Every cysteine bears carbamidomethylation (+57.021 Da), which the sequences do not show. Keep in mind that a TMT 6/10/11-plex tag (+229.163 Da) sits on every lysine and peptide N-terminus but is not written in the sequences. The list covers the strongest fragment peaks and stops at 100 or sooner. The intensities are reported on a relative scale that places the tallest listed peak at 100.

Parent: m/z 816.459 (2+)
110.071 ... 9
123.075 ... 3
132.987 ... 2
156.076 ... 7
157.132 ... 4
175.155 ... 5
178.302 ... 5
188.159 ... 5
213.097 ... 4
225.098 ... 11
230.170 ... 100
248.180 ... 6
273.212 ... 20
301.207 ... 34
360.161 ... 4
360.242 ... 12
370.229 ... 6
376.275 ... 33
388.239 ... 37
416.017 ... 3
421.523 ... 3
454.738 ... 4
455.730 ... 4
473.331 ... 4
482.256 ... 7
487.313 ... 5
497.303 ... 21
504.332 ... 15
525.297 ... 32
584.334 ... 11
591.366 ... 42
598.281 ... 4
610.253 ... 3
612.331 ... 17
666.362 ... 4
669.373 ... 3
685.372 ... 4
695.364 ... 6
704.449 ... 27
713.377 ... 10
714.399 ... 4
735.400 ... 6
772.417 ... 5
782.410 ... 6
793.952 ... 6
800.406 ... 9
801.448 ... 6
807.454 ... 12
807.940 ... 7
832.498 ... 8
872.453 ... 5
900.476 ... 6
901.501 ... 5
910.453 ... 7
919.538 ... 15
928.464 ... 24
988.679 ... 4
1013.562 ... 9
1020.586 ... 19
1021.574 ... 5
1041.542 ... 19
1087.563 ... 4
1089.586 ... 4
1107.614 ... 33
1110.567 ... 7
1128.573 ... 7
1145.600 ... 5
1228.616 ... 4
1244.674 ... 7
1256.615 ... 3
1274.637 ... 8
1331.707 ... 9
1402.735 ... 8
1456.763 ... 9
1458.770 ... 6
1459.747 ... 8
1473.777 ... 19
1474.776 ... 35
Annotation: 110.07 H immonium | 225.10 int. SH | 230.17 intact tag | 273.21 a1 | 301.21 b1 | 360.24 a2 | 370.23 b2-18 | 376.28 y1 | 388.24 b2 | 455.73 b7-18(2+) | 487.31 y2-17 | 497.30 a3 | 504.33 y2 | 525.30 b3 | 584.33 a4 | 591.37 y3 | 612.33 b4 | 666.36 y10(2+) | 695.36 b5-18 | 704.45 y4 | 713.38 b5 | 772.42 a6 | 800.41 b6 | 807.45 precursor-18(2+) | 807.94 precursor-17(2+) | 832.50 y5 | 900.48 a7 | 910.45 b7-18 | 919.54 y6 | 928.46 b7 | 1020.59 y7 | 1041.54 b8 | 1107.61 y8 | 1110.57 b9-18 | 1128.57 b9 | 1244.67 y9 | 1331.71 y10
Candidates: {"ASHSTSQLSQK": "almost certain"}
PTMs: only the fixed ones
Molecular formula: C63[13C]8H120N18[15N]2O23
Cleavages seen: 10 of 10
Order not fixed by the main ion series: none

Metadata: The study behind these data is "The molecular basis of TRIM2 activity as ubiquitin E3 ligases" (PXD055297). Organisms in this study: Homo sapiens and Mus musculus. Experimental condition: method: TMT isobaric labelling, high pH reversed-phase fractionation, nanoLC-MS/MS DDA; fraction: fraction 11. The sample was digested using trypsin. For these spectra the fragmentation method was HCD.